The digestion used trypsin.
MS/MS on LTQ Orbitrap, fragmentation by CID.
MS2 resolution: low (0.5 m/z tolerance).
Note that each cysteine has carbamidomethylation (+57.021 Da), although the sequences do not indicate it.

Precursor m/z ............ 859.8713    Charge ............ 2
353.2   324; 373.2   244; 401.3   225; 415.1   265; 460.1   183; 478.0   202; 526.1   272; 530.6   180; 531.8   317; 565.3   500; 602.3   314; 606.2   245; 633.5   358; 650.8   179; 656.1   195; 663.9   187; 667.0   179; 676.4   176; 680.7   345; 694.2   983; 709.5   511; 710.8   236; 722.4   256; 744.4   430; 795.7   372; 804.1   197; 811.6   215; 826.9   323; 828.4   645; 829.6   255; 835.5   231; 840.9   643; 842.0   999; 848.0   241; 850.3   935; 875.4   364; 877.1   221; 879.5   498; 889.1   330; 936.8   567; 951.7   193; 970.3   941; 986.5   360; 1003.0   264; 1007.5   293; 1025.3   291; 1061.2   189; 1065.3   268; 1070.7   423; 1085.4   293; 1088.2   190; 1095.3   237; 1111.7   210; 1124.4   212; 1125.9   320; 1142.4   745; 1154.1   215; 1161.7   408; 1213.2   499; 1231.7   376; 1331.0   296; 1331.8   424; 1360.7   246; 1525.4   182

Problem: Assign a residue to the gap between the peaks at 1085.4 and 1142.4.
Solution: Taking the difference yields 57.0, in agreement with glycine (G), residue mass 57.0.

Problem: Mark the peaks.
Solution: 694.2 (y5), 970.3 (y7), 1085.4 (y8), 1142.4 (y9), 680.7 (y11(2+)), 709.5 (y12(2+)), 1025.3 (b9), 1124.4 (y9-H2O), 478.0 (a4), 606.2 (a6)

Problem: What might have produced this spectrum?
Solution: DWGFAGDYIEGM(ox)WR
Probability correct: 0.99